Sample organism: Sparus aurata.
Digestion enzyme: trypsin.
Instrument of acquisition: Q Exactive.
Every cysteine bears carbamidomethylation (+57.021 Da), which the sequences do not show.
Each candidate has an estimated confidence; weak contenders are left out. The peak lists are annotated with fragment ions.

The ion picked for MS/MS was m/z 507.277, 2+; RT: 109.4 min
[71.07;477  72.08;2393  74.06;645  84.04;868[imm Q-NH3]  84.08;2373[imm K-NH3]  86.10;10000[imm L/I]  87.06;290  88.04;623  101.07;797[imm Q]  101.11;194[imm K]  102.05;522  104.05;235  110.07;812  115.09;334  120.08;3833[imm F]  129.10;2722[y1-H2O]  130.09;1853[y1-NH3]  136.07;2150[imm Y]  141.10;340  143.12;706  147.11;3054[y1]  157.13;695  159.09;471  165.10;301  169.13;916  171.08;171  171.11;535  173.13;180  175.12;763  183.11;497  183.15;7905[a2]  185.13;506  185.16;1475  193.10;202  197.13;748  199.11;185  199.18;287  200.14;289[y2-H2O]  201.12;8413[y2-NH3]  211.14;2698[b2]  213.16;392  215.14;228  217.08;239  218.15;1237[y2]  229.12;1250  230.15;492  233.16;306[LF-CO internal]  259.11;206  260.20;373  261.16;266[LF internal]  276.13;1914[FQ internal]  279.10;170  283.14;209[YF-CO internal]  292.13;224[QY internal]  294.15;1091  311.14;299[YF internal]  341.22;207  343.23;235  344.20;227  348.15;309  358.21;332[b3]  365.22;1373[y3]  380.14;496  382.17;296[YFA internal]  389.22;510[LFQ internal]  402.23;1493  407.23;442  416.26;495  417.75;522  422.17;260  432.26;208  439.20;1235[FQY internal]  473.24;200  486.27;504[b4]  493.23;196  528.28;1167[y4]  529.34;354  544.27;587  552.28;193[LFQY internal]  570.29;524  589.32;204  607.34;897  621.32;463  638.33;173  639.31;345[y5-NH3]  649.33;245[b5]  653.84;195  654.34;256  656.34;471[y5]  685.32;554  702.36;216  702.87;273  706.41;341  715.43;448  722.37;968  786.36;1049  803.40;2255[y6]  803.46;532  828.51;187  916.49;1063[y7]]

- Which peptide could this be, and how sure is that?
  PLFQYFAK 99%

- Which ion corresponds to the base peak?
  The signal at m/z 86.10 is annotated imm L/I: the immonium ion of leucine or isoleucine.

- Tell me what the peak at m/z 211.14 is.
  Identity of m/z 211.14: b2 - the first 2 residues (PL), charge 1+.

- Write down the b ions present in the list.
  b2, b3, b4 and b5.

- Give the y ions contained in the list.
  y1, y2, y3, y4, y5, y6 and y7.